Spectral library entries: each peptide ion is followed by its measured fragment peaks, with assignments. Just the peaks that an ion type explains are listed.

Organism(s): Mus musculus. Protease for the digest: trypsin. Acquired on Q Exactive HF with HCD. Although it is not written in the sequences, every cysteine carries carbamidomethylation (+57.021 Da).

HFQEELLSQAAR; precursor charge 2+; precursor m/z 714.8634
120.081	224 "imm F"
158.092	62 "y1-NH3"
175.118	293 "y1"
183.112	33 "int(LS-H2O)"
201.123	27 "int(LS)"
246.154	21 "y2"
257.139	999 "a2"
267.123	21 "b2-H2O"
276.133	69 "int(FQ)"
285.134	910 "b2"
317.191	31 "y3"
395.182	361 "b3-H2O"
413.190	71 "b3"
445.250	76 "y4"
532.281	188 "y5"
542.236	72 "b4"
645.366	164 "y6"
671.281	63 "b5"
706.347	28 "p-NH3 2+"
758.449	167 "y7"
784.361	38 "b6"
887.489	208 "y8"
897.440	30 "b7"
1016.533	385 "y9"
1126.584	136 "y10-H2O"
1127.566	181 "y10-NH3"
1144.592	886 "y10"
1291.659	539 "y11"
How sure: 0.99

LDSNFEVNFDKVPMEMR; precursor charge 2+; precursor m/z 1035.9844
120.081	164 "imm F"
175.118	250 "y1"
197.129	47 "int(VP)"
201.122	53 "a2"
202.081	60 "int(SN)"
229.118	151 "b2"
262.120	58 "int(NF)"
277.115	46 "int(FE)"
306.158	216 "y2"
349.152	50 "int(SNF)"
412.179	37 "b4-H2O"
577.266	43 "b5"
663.291	999 "y5"
706.301	36 "b6"
762.363	203 "y6"
890.459	280 "y7"
988.467	40 "y8-NH3"
1005.482	137 "y8"
1152.547	171 "y9"
1249.553	45 "y10-NH3"
1266.591	399 "y10"
1365.660	249 "y11"
1494.688	164 "y12"
How sure: 0.99